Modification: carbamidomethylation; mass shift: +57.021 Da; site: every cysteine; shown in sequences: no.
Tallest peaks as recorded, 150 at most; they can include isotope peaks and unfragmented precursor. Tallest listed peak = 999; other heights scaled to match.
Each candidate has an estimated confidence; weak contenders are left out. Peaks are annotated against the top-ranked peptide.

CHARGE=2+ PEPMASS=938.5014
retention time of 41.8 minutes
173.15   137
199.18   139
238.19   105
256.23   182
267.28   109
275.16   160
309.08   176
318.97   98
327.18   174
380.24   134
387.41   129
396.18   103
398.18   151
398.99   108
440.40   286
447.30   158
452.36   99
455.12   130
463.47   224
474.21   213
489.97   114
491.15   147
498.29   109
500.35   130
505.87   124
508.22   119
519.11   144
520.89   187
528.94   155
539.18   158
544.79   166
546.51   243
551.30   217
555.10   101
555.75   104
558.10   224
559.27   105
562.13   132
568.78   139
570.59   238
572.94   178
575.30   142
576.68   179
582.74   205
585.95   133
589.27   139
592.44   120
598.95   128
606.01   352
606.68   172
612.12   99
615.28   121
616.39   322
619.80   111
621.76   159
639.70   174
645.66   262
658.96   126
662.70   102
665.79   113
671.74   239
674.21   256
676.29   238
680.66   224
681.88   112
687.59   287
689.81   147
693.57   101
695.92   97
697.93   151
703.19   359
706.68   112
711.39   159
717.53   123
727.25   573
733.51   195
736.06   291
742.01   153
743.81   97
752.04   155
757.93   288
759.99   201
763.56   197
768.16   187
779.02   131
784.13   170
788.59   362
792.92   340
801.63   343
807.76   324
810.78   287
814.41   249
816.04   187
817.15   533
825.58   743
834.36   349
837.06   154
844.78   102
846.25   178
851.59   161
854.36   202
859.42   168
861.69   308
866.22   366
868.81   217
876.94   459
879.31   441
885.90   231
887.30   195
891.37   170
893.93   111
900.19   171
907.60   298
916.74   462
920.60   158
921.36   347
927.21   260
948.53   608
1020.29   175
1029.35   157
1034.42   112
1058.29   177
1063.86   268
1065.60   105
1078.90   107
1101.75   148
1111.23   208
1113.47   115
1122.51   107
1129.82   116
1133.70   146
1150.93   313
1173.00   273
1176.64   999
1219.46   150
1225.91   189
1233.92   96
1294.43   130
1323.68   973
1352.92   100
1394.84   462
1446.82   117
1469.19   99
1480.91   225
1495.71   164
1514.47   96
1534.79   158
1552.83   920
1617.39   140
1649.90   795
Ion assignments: y5 at 616.39 | y7 +FA at 834.36 | y8 +N at 948.53 | y10 +LD at 1176.64 | y11 +F at 1323.68 | y12 +A at 1394.84 | y12++ at 697.93 | y13 +T at 1495.71 | y14 +G at 1552.83 | y15 +P at 1649.90 | y15++ at 825.58 | y14-H2O at 1534.79 | a2 at 199.18
Interpretation: LIPGTAFLDNFAALQER [secure, 99%]
Chemical formula: C86H134N22O25; Theoretical neutral mass: 1874.9890 Da; Precursor mass error: -0.4 ppm; Explained intensity: 21%; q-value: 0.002

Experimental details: Recorded for this sample: run type: fraction series; organism: Candidatus Nanohaloarchaeum antarcticus with Halorubrum lacusprofundi (enrichment co-culture); material: cells (whole cell protein extract); extract: SDS-PAGE gel slice, in-gel trypsin digest; fraction: gel slice 95-175 kDa. The protease here was trypsin. The mass spectrometer used for acquisition was Orbitrap Fusion Lumos. Fragment m/z values are accurate only to about 0.5.